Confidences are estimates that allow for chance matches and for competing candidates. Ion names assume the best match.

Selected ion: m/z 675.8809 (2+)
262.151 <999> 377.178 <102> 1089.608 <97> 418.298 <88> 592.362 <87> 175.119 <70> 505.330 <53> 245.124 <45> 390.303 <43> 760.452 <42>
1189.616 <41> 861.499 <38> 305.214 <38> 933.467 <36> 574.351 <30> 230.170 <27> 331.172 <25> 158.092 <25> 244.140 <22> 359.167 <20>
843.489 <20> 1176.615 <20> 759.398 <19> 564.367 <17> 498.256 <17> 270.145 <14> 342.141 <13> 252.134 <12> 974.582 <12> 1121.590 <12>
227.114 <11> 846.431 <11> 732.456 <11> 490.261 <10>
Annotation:
175.119: y1
262.151: y2
377.178: y3
490.261: y4
759.398: y7
846.431: y8
933.467: y9
418.298: b1
505.330: b2
592.362: b3
760.452: b5
861.499: b6
974.582: b7
1089.608: b8
158.092: y1-NH3
244.140: y2-H2O
245.124: y2-NH3
359.167: y3-H2O
574.351: b3-H2O
843.489: b6-H2O
390.303: a1
564.367: a3
732.456: a5
252.134: int. PAT-H2O
270.145: int. PAT
498.256: int. PATLN(+0.98)
305.214: cleaved tag
ID: (+304.21)-LSSPATLN(+0.98)SR (high, 99%)
Formula: C51[13C]7H100N14[15N]2O20; Mass error: -0.2 ppm; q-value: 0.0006; Source protein: Trypsin (P00761); Protein positions: 98-107

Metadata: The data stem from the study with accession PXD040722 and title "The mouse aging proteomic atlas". Material from Mus musculus was analysed. Conditions of this sample: strain: C57BL/6J; genotype: wild type; mixed in run: ages 6, 15, 24 and 30 months. The protein sample was treated with trypsin for digestion. Measured on Orbitrap Fusion Lumos.